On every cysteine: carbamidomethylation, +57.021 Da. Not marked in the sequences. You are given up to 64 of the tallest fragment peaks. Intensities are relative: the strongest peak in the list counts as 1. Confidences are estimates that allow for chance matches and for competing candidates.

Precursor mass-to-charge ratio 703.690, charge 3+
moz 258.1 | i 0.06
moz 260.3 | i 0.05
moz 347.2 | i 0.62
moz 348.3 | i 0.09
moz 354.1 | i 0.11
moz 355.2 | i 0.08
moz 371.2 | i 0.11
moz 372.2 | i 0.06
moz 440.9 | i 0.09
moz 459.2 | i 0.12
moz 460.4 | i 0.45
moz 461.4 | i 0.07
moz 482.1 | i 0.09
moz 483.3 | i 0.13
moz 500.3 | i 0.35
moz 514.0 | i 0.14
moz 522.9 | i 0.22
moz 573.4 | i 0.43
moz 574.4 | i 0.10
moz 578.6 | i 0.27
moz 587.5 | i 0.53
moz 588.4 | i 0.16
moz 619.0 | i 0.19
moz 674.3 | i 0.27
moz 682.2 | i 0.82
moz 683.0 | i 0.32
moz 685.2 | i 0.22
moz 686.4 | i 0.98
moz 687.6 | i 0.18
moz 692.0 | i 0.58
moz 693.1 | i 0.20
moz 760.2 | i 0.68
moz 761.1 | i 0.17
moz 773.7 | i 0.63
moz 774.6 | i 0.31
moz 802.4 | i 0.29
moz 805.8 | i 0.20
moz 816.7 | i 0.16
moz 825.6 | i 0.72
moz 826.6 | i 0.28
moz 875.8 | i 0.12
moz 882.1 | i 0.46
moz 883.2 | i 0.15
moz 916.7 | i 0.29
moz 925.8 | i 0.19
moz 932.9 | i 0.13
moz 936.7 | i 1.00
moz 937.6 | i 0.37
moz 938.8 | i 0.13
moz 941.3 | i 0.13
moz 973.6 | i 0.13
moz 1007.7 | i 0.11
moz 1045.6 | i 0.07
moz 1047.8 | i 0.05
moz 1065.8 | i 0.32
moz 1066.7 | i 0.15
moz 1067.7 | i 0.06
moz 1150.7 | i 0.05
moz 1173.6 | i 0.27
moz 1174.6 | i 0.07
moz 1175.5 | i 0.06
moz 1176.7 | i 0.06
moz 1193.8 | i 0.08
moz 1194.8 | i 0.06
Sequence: QEIE(+14.02)CQNQEYSLLLSIK
P(correct): 65%
Other possibilities: QE(+14.02)IECQNQEYSLLLSIK, probability 10%; another sequence or form, probability 25%
Positional isomers that this scan does not fully resolve.
Peak identities, assuming the first: y2+ = 260.3, y3+ = 347.2, y4+ = 460.4, y5+ = 573.4, y6+ = 686.4, y7+ = 773.7, y8+ = 936.7, y9+ = 1065.8, y10+ = 1193.8, b2+ = 258.1, b3+ = 371.2, b5+ = 674.3, b6+ = 802.4, b8++ = 522.9, b9+ = 1173.6, b9++ = 587.5, b13++ = 825.6, b14++ = 882.1, b15++ = 925.8, y9-H2O+ = 1047.8, b8-H2O++ = 514.0, b12-H2O++ = 760.2, b15-H2O++ = 916.7, y4+ M+1 = 461.4, y5+ M+1 = 574.4, y6+ M+1 = 687.6, y7+ M+1 = 774.6, y8+ M+1 = 937.6, y9+ M+1 = 1066.7, b9+ M+1 = 1174.6, y10+ M+1 = 1194.8

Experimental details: The sample was taken from Populus tremula x Populus alba. Sample conditions: strain: INRA 717-1B4; material: leaf; extract: chitin bead affinity pull-down, SDS-PAGE gel slice in-gel tryptic digest. Enzyme used for proteolysis: trypsin. MS instrument: LTQ Orbitrap Velos. Low-resolution MS/MS; allow 0.5 m/z on fragment masses.